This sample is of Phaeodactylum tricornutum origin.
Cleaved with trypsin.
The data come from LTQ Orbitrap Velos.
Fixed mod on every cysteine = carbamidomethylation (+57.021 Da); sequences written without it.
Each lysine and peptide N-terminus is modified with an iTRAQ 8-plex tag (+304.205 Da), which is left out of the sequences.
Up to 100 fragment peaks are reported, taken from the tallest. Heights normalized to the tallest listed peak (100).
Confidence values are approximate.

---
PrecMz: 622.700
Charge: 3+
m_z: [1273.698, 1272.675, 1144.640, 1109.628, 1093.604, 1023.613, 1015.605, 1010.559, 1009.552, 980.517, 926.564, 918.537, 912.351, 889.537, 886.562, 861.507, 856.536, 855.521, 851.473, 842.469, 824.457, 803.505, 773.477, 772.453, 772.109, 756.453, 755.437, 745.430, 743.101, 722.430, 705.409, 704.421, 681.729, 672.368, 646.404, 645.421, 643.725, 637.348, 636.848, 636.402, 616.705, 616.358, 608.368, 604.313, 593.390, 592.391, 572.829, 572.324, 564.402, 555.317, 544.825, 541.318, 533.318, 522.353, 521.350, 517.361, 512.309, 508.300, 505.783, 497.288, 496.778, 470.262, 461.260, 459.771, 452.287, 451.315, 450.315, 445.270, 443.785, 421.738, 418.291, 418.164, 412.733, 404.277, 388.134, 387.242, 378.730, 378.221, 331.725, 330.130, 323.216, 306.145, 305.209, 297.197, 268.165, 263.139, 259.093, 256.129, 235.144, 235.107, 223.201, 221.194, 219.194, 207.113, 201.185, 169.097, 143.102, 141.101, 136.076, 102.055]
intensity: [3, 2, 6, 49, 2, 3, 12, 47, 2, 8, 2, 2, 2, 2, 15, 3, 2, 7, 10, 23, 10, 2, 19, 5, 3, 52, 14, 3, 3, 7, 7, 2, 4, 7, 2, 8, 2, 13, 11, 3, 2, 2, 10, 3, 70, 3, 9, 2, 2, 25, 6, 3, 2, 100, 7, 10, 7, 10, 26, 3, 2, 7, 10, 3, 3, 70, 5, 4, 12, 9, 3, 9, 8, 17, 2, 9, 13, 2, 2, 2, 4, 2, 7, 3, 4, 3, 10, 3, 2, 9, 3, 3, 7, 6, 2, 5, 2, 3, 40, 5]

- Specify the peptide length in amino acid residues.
  Length: 11 residues.

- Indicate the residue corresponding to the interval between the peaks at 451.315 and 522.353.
  That is a gap of 71.038, so it matches alanine (A) (residue mass 71.037).

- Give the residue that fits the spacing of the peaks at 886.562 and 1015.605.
  Here the gap is 129.043, a match for glutamate (E) with its residue mass of 129.043.

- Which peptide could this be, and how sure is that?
  * VLQQLEEEAAK: 0.99

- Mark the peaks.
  [(451.315, "y1"), (522.353, "y2"), (593.390, "y3"), (297.197, "y3 2+"), (722.430, "y4"), (851.473, "y5"), (980.517, "y6"), (1093.604, "y7"), (404.277, "b1"), (517.361, "b2"), (645.421, "b3"), (773.477, "b4"), (886.562, "b5"), (1015.605, "b6"), (1144.640, "b7"), (1273.698, "b8"), (704.421, "y4-H2O"), (705.409, "y4-NH3"), (756.453, "b4-NH3"), (259.093, "int. EE"), (330.130, "int. EEA"), (388.134, "int. EEE"), (102.055, "imm E"), (305.209, "whole tag")]

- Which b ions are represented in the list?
  b1, b2, b3, b4, b5, b6, b7 and b8.

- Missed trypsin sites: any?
  No.

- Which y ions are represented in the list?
  y1, y2, y3, y4, y5, y6 and y7.

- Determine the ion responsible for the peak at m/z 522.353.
  m/z 522.353 = y2; the last 2 residues (AK), charge 1+.